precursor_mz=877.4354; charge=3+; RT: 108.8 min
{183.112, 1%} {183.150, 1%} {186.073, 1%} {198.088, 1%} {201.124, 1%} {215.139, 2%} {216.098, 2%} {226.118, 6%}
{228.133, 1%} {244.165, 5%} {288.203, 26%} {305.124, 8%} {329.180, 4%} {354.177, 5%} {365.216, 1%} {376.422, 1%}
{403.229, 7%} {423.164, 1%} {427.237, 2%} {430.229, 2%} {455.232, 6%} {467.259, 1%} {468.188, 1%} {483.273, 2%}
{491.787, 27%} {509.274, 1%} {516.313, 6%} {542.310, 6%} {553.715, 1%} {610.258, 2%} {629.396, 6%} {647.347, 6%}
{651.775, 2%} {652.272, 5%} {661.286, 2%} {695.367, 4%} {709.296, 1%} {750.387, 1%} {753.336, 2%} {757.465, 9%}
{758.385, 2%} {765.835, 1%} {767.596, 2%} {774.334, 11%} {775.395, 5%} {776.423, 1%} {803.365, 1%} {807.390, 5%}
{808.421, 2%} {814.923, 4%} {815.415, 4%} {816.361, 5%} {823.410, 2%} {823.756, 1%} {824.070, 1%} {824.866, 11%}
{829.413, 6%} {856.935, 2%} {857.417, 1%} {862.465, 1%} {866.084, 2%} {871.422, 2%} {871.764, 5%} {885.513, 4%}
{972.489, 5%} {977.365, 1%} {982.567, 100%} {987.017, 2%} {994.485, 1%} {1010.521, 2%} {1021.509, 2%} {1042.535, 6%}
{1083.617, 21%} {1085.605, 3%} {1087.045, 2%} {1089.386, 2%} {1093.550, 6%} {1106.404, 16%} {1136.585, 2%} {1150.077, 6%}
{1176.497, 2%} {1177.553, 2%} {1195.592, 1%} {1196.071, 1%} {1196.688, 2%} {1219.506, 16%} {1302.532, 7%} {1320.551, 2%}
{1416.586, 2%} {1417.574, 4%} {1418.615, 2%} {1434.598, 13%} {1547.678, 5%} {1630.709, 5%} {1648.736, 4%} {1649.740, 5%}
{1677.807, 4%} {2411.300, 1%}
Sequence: (carb)-NFYNEHEEITNLTPQQLIDLR
Estimated confidence: 0.99
Could also be: none
Molecular formula: C115H176N32O39; Calculated mass: 2629.2772 Da; Precursor error: +2.7 ppm; Source protein: ATP-dependent RNA helicase DDX42 (DDX42, Q86XP3); Residues: 216-236; Protein's organism: Homo sapiens; Precursor neutral mass: 2629.284 Da; Order not fixed by the main ion series: N1-F2, N4-E7, L20-R21
Explained peaks:
198.088 → int TN-H2O
215.139 → int IT
216.098 → int TN
226.118 → int PQ
228.133 → int NL
288.203 → y2
305.124 → b2
329.180 → int ITN
354.177 → int PQQ
403.229 → y3
430.229 → int TNLT
467.259 → int PQQL
468.188 → b3
483.273 → y8-NH3^2+
491.787 → y8^2+
516.313 → y4
542.310 → y9^2+
553.715 → b8^2+
610.258 → b9^2+
629.396 → y5
651.775 → b10-H2O^2+
652.272 → b10-NH3^2+
695.367 → int PQQLID
709.296 → b11-NH3^2+
757.465 → y6
765.835 → b12-NH3^2+
774.334 → b12^2+
816.361 → b13-NH3^2+
824.866 → b13^2+
871.422 → precursor-H2O^3+
871.764 → precursor-NH3^3+
885.513 → y7
977.365 → b7
982.567 → y8
1083.617 → y9
1089.386 → b8-NH3
1106.404 → b8
1196.688 → y10
1219.506 → b9
1302.532 → b10-H2O
1320.551 → b10
1416.586 → b11-H2O
1417.574 → b11-NH3
1434.598 → b11
1547.678 → b12
1630.709 → b13-H2O
1648.736 → b13
1649.740 → b13 iso1

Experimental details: This sample is of Homo sapiens origin. The sample: strain: U2OS; extract: His10-SUMO-2 conjugate purification (denaturing). Digestion was done with trypsin. Fragment ions were generated by HCD.